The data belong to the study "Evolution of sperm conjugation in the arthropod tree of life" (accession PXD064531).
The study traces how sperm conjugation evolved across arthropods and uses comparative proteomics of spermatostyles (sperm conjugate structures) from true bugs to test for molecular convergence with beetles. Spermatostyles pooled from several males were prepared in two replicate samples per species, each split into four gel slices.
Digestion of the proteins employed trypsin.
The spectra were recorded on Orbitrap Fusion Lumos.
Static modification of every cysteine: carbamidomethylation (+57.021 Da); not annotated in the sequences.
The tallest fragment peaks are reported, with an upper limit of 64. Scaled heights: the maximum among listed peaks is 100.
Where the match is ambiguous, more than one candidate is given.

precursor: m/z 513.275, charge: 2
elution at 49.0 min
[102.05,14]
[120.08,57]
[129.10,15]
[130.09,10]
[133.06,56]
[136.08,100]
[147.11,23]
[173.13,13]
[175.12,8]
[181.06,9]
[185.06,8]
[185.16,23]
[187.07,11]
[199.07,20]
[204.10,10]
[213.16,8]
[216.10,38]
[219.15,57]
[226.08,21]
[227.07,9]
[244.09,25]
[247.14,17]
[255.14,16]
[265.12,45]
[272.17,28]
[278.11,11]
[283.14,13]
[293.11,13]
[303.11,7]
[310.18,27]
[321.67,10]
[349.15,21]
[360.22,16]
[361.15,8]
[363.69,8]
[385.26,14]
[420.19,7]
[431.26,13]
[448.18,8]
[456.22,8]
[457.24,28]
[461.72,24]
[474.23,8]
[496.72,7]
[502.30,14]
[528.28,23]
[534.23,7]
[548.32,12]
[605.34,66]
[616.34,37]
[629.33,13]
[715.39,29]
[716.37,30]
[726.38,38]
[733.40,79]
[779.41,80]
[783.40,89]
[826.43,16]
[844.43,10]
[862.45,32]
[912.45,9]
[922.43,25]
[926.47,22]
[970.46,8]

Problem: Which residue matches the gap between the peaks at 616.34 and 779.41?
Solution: Gap of 163.07 observed, consistent with residue mass 163.06 for tyrosine (Y).

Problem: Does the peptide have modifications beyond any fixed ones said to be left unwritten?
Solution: No, there is none to report.

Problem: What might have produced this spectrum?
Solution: VFYNAANVK
Confidence: 0.99

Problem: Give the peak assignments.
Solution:
imm. F: 120.08
y1-H2O: 129.10
y1-NH3: 130.09
imm. Y: 136.08
y1: 147.11
a2: 219.15
b2: 247.14
int YNA: 349.15
y3: 360.22
int YNAA: 420.19
y4: 431.26
y5: 502.30
y6: 616.34
y7: 779.41
y8: 926.47
Further peaks fit a co-eluting peptide: NEGPTAFYK [z=2] - b2 244.09, y2 310.18, y3 457.24, y4 528.28, y5 629.33, y6 726.38, y7 783.40, y8 912.45